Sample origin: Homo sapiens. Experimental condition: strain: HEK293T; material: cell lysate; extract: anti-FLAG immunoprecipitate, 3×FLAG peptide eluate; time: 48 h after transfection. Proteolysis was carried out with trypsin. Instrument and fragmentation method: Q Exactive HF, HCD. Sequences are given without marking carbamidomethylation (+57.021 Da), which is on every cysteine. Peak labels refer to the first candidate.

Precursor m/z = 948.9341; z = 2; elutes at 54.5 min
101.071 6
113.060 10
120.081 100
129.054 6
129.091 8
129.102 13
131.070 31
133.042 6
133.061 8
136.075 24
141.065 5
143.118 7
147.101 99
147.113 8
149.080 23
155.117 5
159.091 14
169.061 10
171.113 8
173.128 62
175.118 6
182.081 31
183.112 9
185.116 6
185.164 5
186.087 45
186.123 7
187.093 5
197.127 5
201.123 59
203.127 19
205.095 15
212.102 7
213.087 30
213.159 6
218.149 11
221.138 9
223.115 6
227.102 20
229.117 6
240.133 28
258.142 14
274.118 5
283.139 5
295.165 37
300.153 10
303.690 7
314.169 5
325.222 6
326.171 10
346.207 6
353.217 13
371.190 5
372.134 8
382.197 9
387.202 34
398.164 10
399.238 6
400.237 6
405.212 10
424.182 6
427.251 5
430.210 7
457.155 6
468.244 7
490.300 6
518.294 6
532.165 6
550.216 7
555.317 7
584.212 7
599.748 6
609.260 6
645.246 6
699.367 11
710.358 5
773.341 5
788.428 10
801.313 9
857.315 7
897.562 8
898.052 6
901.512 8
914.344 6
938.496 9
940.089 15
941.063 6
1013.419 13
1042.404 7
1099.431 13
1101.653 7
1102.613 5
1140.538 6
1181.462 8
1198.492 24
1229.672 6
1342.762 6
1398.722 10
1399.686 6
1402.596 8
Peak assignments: immonium F 120.081, immonium C(cam) 133.042, immonium Y 136.075, b2-17 169.061, y1 182.081, b2 186.087, int. GLS-18 240.133, int. GLS 258.142, b3 283.139, y2 295.165, int. PNC 372.134, y3 382.197, b4 398.164, int. FGLS 405.212, int. NPDP 424.182, int. CLGV 430.210, int. PNCC 532.165, int. PDPNC 584.212, b6 609.260, int. PNCCL 645.246, y6 699.367, b9 1042.404, b10 1099.431, b11-17 1181.462, b11 1198.492, b13 1402.596
Assignment: ANPDPNCCLGVFGLSLY, probability 0.99
PTMs: only the fixed ones; Formula: C83H125N21O26S2; Calculated monoisotopic mass: 1895.8546 Da; Precursor error: -0.5 ppm; Intensity explained: 34%; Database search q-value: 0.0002; Neutral mass: 1895.854 Da